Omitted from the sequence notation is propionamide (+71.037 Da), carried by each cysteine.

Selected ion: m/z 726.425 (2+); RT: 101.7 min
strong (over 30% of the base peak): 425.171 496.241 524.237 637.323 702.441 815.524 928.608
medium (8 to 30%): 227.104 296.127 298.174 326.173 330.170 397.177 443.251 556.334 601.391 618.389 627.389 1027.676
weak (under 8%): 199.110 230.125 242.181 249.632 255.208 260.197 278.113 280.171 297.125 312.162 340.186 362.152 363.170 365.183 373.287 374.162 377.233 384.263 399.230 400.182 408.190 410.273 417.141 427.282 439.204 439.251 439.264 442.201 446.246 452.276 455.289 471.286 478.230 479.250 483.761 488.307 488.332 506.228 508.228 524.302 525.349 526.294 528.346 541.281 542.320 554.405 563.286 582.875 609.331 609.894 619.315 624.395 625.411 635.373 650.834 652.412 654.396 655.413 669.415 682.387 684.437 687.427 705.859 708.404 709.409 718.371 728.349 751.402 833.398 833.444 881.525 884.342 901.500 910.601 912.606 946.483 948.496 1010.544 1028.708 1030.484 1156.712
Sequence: (pyro)-ESPEVLLTLDILK (prob. 0.75)
Matched peaks:
815.524  y7
702.441  y6
928.608  y8
524.237  b5
425.171  b4
637.323  b6
496.241  a5
1027.676  y9
227.104  int PE
443.251  int LTLD
601.391  y5
627.389  y11(2+)
326.173  int PEV
296.127  b3
618.389  y11-18(2+)
260.197  y2
278.113  b3-18
373.287  y3
455.289  int EVLL
199.110  int PE-28
506.228  b5-18
684.437  y6-18
833.444  b8-18
1156.712  y10
619.315  b6-18
471.286  y4-17
910.601  y8-18
488.307  y4

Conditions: Sample source (organism): Homo sapiens. Conditions of this sample: material: cerebral cortex; clinical group: chronic traumatic encephalopathy; extract: sarkosyl-insoluble fraction. The digest was prepared with trypsin. The spectra were recorded on timsTOF Pro.